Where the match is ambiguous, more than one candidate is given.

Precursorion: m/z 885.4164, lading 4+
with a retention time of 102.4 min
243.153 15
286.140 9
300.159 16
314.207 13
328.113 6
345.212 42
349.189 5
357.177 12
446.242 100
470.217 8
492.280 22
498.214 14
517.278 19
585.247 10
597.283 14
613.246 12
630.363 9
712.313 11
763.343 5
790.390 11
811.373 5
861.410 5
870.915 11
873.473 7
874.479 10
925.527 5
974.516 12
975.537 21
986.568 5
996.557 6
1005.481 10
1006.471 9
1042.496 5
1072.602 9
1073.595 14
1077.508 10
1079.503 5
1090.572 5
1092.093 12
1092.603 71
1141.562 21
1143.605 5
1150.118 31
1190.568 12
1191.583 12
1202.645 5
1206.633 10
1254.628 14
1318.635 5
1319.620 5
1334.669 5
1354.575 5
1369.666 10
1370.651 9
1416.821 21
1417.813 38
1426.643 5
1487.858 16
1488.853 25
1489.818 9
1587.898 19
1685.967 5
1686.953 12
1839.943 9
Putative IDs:
- TIVFNTNHDVLDGTETVISGASC[Carbamidomethyl]TTN[Deamidated]C[Carbamidomethyl]LAPMAK: 75%
Ion assignments:
int(LDG)	286.140
b3	314.207
y3	349.189
y4	446.242
y5	517.278
y6	630.363
y7	790.390
b16-NH3 2+	870.915
y9	1006.471
b9	1042.496
b10	1141.562
b11	1254.628
y12	1354.575
b12	1369.666

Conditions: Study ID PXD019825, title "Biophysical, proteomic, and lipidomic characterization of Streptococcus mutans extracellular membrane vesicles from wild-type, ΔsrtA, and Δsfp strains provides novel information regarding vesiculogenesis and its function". Biological source: Streptococcus mutans serotype C. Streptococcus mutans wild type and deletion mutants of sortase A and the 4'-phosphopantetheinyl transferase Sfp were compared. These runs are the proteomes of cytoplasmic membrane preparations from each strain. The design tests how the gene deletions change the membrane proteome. Sample conditions: material: cytoplasmic membrane; medium: Terleckyj defined medium; genotype: sfp deletion. The peptides result from digestion with trypsin. The experiment used Q Exactive HF as its mass spectrometer.